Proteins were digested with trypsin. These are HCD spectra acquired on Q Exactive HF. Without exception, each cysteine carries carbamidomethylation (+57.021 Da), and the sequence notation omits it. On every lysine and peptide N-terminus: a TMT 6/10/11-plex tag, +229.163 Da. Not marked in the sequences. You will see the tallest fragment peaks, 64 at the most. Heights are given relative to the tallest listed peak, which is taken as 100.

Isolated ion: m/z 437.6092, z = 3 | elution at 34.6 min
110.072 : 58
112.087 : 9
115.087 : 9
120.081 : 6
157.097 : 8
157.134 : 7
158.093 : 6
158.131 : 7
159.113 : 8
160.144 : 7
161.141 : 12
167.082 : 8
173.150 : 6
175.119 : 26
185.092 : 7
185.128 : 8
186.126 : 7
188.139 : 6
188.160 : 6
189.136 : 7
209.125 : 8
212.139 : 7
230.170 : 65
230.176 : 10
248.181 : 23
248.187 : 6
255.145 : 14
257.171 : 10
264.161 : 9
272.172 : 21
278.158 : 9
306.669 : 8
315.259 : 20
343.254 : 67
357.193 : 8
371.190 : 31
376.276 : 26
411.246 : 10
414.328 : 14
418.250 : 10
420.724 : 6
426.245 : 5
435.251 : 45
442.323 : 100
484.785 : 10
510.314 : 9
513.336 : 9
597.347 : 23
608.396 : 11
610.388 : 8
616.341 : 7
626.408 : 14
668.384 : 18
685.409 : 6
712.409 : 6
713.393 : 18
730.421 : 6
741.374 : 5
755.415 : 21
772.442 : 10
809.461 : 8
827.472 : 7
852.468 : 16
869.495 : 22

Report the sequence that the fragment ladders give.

The precursor has m/z 437.6092 and charge 3+, which gives a neutral mass of 1309.806 Da.

y ladder, starting at 19.018 for water plus a proton, read from the C-terminus:
y1 175.119: +156.101 = R
y2 272.172: +97.053 = P
y ion 685.409: +413.237 = an unread stretch
y ion 772.442: +87.033 = S
y ion 869.495: +97.053 = P
From the end of the y ladder to the whole peptide (MH+): 441.32 = a gap that fits L/I + V, after taking off the terminal +229.16 (order open)

b ions: N-terminus first, starting mass one proton (1.007):
b1 343.254: +342.247 = L/I with the terminal +229.16
b2 442.323: +99.069 = V
b4 626.408: +184.085 = a gap that fits P + S (order open)

Partial sequence: LVPS[413.237 Da]PR. L is written for L/I.

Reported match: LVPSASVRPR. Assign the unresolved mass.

413.237: ASVR, 413.239 by calculation
Its calculated mass is 1309.803 Da, and the precursor gives 1309.806.

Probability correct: 0.99
Peak assignments:
m/z 175.119: y1
m/z 272.172: y2
m/z 685.409: y6
m/z 772.442: y7
m/z 869.495: y8
m/z 435.251: y8++
m/z 484.785: y9++
m/z 343.254: b1
m/z 442.323: b2
m/z 626.408: b4
m/z 158.093: y1-NH3
m/z 255.145: y2-NH3
m/z 411.246: y3-NH3
m/z 510.314: y4-NH3
m/z 597.347: y5-NH3
m/z 668.384: y6-NH3
m/z 755.415: y7-NH3
m/z 852.468: y8-NH3
m/z 426.245: y8-H2O++
m/z 608.396: b4-H2O
m/z 315.259: a1
m/z 414.328: a2
m/z 157.097: PS-CO internal
m/z 167.082: PS-H2O internal
m/z 185.092: PS internal
m/z 112.087: immonium R-NH3
m/z 230.170: intact tag